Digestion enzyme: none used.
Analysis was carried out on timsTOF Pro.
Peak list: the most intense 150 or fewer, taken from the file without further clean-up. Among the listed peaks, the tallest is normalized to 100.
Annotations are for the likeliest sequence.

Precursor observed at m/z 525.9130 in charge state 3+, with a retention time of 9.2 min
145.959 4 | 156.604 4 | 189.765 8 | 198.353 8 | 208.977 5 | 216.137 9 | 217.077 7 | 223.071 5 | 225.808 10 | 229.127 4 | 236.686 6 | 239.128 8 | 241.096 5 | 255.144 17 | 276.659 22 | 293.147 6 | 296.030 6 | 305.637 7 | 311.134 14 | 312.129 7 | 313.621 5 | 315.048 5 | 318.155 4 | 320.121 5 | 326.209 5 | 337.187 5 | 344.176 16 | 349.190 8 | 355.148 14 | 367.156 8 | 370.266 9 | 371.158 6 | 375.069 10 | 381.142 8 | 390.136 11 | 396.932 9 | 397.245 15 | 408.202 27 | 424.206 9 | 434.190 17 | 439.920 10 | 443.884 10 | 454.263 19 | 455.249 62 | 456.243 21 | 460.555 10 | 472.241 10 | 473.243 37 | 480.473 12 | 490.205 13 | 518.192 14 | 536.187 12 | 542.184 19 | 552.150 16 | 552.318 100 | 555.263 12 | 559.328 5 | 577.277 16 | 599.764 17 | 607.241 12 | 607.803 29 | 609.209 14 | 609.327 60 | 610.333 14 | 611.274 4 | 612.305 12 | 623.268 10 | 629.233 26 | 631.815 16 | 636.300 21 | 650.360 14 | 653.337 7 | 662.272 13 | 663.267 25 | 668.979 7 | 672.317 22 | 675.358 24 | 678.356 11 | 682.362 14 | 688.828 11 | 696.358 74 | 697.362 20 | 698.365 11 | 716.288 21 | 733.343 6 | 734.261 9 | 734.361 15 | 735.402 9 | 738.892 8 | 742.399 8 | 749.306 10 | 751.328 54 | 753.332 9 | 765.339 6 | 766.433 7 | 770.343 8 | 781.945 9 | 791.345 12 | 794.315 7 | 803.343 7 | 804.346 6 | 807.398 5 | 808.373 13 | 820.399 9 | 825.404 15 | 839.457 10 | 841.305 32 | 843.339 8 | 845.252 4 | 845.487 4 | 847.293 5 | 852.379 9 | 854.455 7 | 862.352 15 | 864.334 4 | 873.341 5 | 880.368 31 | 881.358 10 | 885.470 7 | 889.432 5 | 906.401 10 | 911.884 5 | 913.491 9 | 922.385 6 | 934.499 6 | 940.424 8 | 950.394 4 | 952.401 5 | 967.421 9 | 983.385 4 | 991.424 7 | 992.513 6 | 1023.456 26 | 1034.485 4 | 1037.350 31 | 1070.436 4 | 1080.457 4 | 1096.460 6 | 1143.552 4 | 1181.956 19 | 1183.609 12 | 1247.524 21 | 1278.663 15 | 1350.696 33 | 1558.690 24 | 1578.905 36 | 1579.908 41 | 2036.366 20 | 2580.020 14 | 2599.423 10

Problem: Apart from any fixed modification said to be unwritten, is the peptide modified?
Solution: No modification to report.

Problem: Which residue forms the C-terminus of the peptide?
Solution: Histidine, symbol H.

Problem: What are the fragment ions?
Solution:
255.14	y2
552.32	y5
276.66	y5++
609.33	y6
696.36	y7
825.40	y8
940.42	y9
216.14	b2
473.24	b4
636.30	b5
751.33	b6
880.37	b7
678.36	y7-H2O
807.40	y8-H2O
367.16	b6-H2O++
862.35	b7-H2O
371.16	int. ESGP
397.25	int. PSIV
610.33	y6 iso1
697.36	y7 iso1
698.37	y7 iso2

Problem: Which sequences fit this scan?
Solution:
#1 SKQEYDESGPSIVH | high